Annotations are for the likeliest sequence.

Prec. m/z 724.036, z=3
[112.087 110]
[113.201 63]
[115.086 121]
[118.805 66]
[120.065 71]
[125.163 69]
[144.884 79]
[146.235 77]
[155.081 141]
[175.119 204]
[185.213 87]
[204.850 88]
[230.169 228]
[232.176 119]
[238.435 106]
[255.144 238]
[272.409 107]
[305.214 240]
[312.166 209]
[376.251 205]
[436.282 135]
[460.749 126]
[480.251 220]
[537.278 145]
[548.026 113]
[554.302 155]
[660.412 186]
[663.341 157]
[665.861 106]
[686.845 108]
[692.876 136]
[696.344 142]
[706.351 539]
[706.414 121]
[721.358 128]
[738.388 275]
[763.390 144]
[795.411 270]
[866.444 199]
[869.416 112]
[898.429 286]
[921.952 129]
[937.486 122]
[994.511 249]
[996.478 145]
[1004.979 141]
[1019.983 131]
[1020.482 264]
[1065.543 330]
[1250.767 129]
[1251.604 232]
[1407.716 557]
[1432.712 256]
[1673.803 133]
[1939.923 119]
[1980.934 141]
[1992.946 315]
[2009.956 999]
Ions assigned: imm(R-NH3) 112.087; internal GP 155.081; y1 175.119; y2-NH3 255.144; whole tag 305.214; y3-NH3 312.166; b1 376.251; y5-NH3 480.251; y6-NH3 537.278; y6 554.302; y8-NH3 721.358; y8 738.388; b6 763.390; y9 795.411; y10 866.444; y20²⁺ 869.416; y11 937.486; y12 994.511; y13 1065.543; y15 1251.604; y16 1407.716; b14 1432.712; b17 1673.803
Leading candidate: (+304.21)-AGASGDRGEAGAAGPSGPAGPR [99%]
Modifications: a TMTpro tag on the N-terminus; Molecular formula: C82[13C]7H145N29[15N]2O32; Monoisotopic mass: 2169.0847 Da; Share of listed intensity explained: 45%; Cleavages seen: 13 of 21; Taxon: Mus musculus; Observed mass: 2169.086 Da; Peptide ends: one end was not made by the enzyme; Order not shown by the fragments: A3-D6, G8-E9, P15-S16, P18-P21

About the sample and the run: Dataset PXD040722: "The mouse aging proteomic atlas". Species of origin: Mus musculus. The proteins were cleaved with trypsin. These spectra were measured on Orbitrap Fusion Lumos.